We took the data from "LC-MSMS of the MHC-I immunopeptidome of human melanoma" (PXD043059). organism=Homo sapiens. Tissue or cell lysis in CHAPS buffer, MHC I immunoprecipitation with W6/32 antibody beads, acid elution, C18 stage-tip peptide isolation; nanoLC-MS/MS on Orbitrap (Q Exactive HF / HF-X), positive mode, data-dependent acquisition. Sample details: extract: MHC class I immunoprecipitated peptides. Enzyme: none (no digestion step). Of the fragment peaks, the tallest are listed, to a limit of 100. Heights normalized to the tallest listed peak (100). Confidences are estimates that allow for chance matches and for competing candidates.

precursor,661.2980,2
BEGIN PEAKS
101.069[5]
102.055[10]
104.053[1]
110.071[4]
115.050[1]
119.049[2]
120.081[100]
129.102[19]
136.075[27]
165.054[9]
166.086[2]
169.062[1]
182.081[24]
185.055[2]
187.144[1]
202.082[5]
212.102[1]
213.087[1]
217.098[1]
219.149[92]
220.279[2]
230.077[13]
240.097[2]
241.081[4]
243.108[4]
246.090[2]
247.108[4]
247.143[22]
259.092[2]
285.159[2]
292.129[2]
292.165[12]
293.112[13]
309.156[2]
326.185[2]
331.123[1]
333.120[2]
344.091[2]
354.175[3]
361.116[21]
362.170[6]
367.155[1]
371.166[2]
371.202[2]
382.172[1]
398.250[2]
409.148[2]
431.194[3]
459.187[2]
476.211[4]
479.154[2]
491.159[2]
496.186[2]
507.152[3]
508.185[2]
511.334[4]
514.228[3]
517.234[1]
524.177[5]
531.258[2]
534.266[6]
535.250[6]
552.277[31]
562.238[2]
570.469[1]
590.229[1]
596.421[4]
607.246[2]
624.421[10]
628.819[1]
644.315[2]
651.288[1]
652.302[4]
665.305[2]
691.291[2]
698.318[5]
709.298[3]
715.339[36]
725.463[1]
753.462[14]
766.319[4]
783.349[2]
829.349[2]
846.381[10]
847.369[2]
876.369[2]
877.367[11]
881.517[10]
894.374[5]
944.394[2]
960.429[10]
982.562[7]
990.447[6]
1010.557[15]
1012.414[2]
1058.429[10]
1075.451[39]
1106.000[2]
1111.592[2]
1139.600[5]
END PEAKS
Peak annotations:
y1 +Y 182.081
y3 +GQ 367.155
y5 +KG 552.277
y6 +Y 715.339
y7 +M 846.381
y8 +N 960.429
y9 +D 1075.451
b2 +FV 247.143
b3 +D 362.170
b4 +N 476.211
b5 +M 607.246
y2-H2O 292.129
y2-NH3 293.112
y5-NH3 535.250
y6-NH3 698.318
y7-NH3 829.349
y9-NH3 1058.429
b4-NH3 459.187
b5-NH3 590.229
b10-NH3(2+) 562.238
a2 219.149
internal GG 115.050
internal DN-CO 202.082
internal DN 230.077
internal GGQ 243.108
internal NM 246.090
internal YK 292.165
internal DNM 361.116
internal KGGQ 371.202
internal DNMY 524.177
imm(Q) 101.069
imm(M) 104.053
imm(F) 120.081
imm(Y) 136.075
Proposed sequence: FVDNMYKGGQY
Confidence in the match: 99%
Next best: none
Molecular formula: C60H84N14O18S; Calculated monoisotopic mass: 1320.5809 Da; Error: +0.4 ppm; Explained intensity: 68%; Bonds covered: 7 of 10; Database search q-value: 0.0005; Protein: G-patch domain and KOW motifs-containing protein (GPKOW, Q92917); Measured neutral mass: 1320.581 Da; Order not fixed by the main ion series: F1-V2, K7-G8, G9-Q10
Another precursor seems to contribute: IQRLIEQEEY [z=2] - b3 398.250, b4 511.334, b5 624.421, b6 753.462, b7 881.517, b8 1010.557, b9 1139.600